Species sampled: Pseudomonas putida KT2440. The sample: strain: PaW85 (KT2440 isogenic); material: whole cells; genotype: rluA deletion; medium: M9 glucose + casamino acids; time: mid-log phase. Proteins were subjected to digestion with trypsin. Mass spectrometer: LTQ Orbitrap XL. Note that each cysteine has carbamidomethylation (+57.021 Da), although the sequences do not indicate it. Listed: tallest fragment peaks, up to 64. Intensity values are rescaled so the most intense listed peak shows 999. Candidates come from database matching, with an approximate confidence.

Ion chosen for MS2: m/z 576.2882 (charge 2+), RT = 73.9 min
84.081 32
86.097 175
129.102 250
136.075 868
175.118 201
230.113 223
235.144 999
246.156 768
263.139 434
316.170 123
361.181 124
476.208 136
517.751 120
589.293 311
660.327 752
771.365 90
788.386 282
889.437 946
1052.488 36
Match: VYTQALDDAR
Confidence in the match: secure
Modified residues: none | Calculated monoisotopic mass: 1150.5619 Da | Mass error: -0.0 ppm | Explained intensity: 94% | Backbone bonds with an ion: 9 of 9 | Protein: Uroporphyrin-III C-methyltransferase (PP_0188, Q88RE3) | Protein positions: 305-314 | Taxon: Pseudomonas putida
Ions assigned: y1 (175.118) | y2 (246.156) | y3 (361.181) | y4 (476.208) | y5 (589.293) | y6 (660.327) | y7 (788.386) | y8 (889.437) | y9 (1052.488) | b2 (263.139) | y7-NH3 (771.365) | y9-H2O^2+ (517.751) | a2 (235.144) | internal TQ (230.113) | L/I immonium (86.097) | Y immonium (136.075)